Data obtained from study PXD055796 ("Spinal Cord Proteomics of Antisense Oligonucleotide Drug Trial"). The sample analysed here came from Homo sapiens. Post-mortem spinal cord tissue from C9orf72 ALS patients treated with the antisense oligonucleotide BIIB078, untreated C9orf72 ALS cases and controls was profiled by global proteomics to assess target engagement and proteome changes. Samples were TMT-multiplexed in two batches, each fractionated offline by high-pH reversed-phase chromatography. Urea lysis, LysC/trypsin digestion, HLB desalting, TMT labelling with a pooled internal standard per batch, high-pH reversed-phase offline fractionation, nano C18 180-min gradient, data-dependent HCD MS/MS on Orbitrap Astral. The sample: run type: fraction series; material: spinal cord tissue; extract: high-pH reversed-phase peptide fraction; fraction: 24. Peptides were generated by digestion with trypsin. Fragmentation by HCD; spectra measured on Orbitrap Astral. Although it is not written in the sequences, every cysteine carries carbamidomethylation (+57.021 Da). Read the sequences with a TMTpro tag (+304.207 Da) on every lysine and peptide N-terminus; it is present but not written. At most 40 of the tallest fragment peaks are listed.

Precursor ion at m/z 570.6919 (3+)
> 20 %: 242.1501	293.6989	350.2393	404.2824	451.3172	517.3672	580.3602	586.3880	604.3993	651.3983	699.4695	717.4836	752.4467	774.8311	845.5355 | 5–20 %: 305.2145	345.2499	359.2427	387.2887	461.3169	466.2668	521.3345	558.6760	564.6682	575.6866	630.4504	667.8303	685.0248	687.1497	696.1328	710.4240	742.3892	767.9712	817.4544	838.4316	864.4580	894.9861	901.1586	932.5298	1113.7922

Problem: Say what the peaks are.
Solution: 451.3172 [y1 +K], 580.3602 [y2 +E], 651.3983 [y3 +A], 752.4467 [y4 +T], 404.2824 [b1 +V], 517.3672 [b2 +I], 604.3993 [b3 +S], 717.4836 [b4 +L], 845.5355 [b5 +Q], 586.3880 [b3-H2O], 699.4695 [b4-H2O], 242.1501 [internal LQ], 305.2145 [intact tag]

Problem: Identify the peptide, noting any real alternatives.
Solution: VISLQLTAEK 0.99

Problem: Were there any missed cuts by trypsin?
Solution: Missed cleavages: none.

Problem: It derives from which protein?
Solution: Peroxiredoxin-6 (PRDX6, P30041), residues 164 to 173.

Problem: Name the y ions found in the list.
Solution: y1, y2, y3 and y4.

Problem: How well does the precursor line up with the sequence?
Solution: We calculate m/z 570.6934, so the error is -2.7 ppm.